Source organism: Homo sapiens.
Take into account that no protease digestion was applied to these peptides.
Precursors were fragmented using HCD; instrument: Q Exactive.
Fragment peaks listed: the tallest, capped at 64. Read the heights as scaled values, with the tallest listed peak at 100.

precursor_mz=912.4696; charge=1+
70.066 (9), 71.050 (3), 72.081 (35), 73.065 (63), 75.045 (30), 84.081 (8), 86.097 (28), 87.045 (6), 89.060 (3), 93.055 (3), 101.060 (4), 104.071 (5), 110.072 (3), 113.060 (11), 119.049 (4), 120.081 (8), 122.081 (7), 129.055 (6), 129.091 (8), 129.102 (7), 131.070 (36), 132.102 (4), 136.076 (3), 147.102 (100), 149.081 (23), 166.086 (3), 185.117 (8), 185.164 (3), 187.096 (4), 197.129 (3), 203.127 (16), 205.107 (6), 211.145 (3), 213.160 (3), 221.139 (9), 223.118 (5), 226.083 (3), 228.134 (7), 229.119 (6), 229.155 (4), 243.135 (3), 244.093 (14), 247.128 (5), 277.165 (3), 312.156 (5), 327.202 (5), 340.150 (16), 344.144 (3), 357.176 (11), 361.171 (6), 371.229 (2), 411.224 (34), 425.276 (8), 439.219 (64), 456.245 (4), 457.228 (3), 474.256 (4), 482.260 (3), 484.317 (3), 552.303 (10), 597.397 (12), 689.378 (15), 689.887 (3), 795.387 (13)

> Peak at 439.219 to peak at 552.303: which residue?
The observed gap, 113.084, agrees with the residue mass of leucine or isoleucine (L/I), 113.084.

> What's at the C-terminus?
Valine, V.

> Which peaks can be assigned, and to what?
247.128 → y2
361.171 → y3
474.256 → y4
340.150 → b3
439.219 → b4
552.303 → b5
795.387 → b7
229.119 → y2-H2O
456.245 → y4-H2O
457.228 → y4-NH3
312.156 → a3
411.224 → a4
327.202 → int. VLN
357.176 → int. LNE
72.081 → immonium V
86.097 → immonium L/I

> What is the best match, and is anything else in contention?
[Gln->pyro-Glu]-QDIVLNEV (very high, 99%)

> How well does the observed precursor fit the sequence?
Compared with the calculated m/z (912.4673), the error amounts to +2.5 ppm.

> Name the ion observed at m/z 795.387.
For m/z 795.387, the assignment is b7: the first 7 residues (QDIVLNE), charge 1+.